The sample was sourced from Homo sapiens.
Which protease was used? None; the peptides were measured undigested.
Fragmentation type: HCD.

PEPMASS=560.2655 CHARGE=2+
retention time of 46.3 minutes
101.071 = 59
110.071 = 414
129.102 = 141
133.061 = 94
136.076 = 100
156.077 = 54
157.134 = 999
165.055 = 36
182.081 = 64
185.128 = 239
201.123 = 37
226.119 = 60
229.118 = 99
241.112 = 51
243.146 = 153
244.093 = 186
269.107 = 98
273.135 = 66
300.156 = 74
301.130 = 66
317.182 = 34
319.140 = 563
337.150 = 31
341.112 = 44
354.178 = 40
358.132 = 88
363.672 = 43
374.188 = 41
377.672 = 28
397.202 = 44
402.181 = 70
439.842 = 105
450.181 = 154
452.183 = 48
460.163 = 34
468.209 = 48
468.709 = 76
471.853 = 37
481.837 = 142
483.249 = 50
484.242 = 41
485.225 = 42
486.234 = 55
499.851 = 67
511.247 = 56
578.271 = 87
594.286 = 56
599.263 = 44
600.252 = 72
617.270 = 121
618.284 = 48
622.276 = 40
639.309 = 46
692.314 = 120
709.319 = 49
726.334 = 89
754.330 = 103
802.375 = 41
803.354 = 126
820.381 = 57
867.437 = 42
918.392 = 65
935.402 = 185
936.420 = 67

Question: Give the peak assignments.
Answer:
- 182.08: y1
- 319.14: y2
- 450.18: y3
- 578.27: y4
- 692.31: y5
- 820.38: y6
- 935.40: y7
- 468.21: y7²⁺
- 185.13: b2
- 300.16: b3
- 301.13: y2-H2O
- 803.35: y6-NH3
- 402.18: y6-NH3²⁺
- 157.13: a2
- 201.12: LD-CO internal
- 229.12: LD internal
- 241.11: MH-CO internal
- 243.15: NK internal
- 244.09: DQ internal
- 269.11: MH internal
- 374.19: NKM internal
- 397.20: KMH internal
- 486.23: DQNK internal
- 511.25: NKMH internal
- 101.07: Q immonium
- 110.07: H immonium
- 136.08: Y immonium

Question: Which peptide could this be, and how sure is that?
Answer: ALDQNKMHY (prob. 99%)

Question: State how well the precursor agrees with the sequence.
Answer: Compared with the calculated m/z (560.2662), the error amounts to -1.3 ppm.

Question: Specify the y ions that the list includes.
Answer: y1, y2, y3, y4, y5, y6 and y7.